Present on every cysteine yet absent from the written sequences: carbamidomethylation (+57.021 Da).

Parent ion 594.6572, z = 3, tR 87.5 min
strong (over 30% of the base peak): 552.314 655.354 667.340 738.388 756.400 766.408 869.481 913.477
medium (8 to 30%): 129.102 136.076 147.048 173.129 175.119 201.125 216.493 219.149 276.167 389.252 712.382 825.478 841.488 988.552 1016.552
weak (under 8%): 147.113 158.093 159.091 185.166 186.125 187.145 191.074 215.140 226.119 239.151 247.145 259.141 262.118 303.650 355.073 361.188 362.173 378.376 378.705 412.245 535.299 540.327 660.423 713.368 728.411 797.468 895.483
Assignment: VRVNADTIFVDYLTR (99%)
Mods: none; Molecular formula: C80H128N22O24; Theoretical neutral mass: 1780.9472 Da; Error: +1.5 ppm; Intensity explained: 81%; Backbone bonds with an ion: 10 of 14; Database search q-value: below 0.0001; Source protein: Phosphoesterase (IGS65_000200, A0AAX1K2M1); Position in protein: 144-158; Organism: Streptococcus mutans; Observed mass: 1780.950 Da
Ion assignments:
Y immonium	136.076
y1-NH3	158.093
y1	175.119
y3-H2O^2	186.125
TI-CO internal	187.145
TI internal	215.140
FV-CO internal	219.149
b2-NH3	239.151
FV internal	247.145
y2-NH3	259.141
y2	276.167
FVD internal	362.173
b7^2	378.705
y3	389.252
b5	540.327
y4	552.314
b6	655.354
y5	667.340
b7-H2O	738.388
b7	756.400
y6	766.408
a8	841.488
b8	869.481
y7	913.477
a9	988.552
b9	1016.552

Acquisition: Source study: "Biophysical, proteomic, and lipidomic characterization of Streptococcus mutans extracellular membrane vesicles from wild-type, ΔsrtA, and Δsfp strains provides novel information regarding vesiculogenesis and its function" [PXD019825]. Origin (species): Streptococcus mutans serotype C. The sample: material: cytoplasmic membrane; medium: Terleckyj defined medium; genotype: sfp deletion. Digestion enzyme: trypsin. These spectra were measured on Q Exactive HF.